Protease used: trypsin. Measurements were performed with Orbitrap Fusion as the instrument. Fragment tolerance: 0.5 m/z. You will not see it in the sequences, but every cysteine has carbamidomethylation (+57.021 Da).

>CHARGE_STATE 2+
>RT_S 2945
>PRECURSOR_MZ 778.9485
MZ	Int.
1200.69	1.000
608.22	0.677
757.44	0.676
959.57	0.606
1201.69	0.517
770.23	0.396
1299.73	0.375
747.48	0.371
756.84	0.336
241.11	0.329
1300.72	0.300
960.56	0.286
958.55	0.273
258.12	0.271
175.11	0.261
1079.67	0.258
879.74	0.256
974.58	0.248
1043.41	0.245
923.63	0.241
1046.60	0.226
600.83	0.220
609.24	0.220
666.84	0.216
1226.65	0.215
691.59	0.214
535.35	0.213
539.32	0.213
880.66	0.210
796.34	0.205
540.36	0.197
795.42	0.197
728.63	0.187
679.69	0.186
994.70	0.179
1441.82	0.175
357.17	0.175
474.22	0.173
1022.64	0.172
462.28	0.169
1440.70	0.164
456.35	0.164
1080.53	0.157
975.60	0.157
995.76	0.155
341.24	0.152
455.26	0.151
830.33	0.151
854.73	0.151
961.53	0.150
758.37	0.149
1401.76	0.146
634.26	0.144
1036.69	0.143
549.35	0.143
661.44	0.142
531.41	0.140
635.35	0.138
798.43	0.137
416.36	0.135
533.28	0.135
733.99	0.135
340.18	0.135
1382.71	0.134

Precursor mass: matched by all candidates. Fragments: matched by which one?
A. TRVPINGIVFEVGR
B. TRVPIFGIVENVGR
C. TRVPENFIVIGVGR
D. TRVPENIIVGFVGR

TRVPENIIVGFVGR, option D.

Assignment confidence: confident, 99%
Fragment ions: 175.11 -> y1; 241.11 -> b2-NH3; 258.12 -> b2; 340.18 -> b3-NH3; 357.17 -> b3; 462.28 -> b8++; 535.35 -> y5; 600.83 -> y11++; 634.26 -> y6; 728.63 -> y13++; 747.48 -> y7; 770.23 -> precursor-H2O++; 923.63 -> b8; 974.58 -> y9; 975.60 -> y9 iso1; 1022.64 -> b9; 1079.67 -> b10; 1080.53 -> b10 iso1; 1200.69 -> y11; 1201.69 -> y11 iso1; 1226.65 -> b11; 1299.73 -> y12; 1300.72 -> y12 iso1; 1382.71 -> b13